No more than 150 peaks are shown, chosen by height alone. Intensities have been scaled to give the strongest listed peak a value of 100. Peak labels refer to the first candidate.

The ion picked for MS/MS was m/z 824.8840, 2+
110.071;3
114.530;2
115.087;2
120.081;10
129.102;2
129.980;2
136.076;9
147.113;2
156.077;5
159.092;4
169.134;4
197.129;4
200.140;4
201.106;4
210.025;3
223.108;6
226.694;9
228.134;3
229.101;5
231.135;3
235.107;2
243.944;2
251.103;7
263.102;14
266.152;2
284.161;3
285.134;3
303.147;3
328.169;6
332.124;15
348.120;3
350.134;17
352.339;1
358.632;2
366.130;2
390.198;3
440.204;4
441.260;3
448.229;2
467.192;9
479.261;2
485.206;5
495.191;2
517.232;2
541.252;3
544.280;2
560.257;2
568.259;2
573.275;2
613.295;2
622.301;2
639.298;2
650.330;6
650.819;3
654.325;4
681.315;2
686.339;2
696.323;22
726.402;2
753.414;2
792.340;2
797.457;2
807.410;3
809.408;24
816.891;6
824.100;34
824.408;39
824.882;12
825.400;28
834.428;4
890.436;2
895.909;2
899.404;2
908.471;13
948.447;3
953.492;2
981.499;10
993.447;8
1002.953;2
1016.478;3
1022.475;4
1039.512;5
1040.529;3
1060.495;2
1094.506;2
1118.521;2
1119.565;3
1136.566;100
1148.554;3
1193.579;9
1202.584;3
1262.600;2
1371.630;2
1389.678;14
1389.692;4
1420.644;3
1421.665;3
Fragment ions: 110.07 (Imm-H), 120.08 (Imm-F), 136.08 (Imm-Y), 156.08 (y1), 201.11 (PM-CO internal), 223.11 (SY-CO internal), 229.10 (PM internal), 235.11 (a2), 251.10 (SY internal), 263.10 (b2), 285.13 (y2-H2O), 303.15 (y2), 328.17 (PMV internal), 332.12 (b3-H2O), 348.12 (DSY-H2O internal), 350.13 (b3), 366.13 (DSY internal), 440.20 (y3), 495.19 (b4-H2O), 568.26 (y4), 639.30 (y5), 696.32 (y6), 809.41 (y7), 824.88 (p^2), 908.47 (y8), 1039.51 (y9), 1136.57 (y10)
Shortlist: {"FDSYPMVLGAQHFH": 0.99}
Modifications: none; Theoretical neutral mass: 1647.7504 Da; Share of listed intensity explained: 48%; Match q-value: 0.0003; Source protein: E3 ubiquitin-protein ligase TRIM21 (TRIM21, P19474); Measured neutral mass: 1647.753 Da; Peptide ends: one end was not made by the enzyme

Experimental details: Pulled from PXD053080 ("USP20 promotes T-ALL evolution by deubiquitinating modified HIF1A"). The sample originates from Homo sapiens. Conditions of this sample: material: cell lysate immunoprecipitate; genotype: USP20-Flag overexpression; treatment: anti-Flag (USP20-Flag) pull-down. The protein sample was treated with trypsin for digestion. MS instrument: Orbitrap Exploris 480. Multiply charged fragments may be listed at their singly charged m/z, since the data were charge-deconvoluted.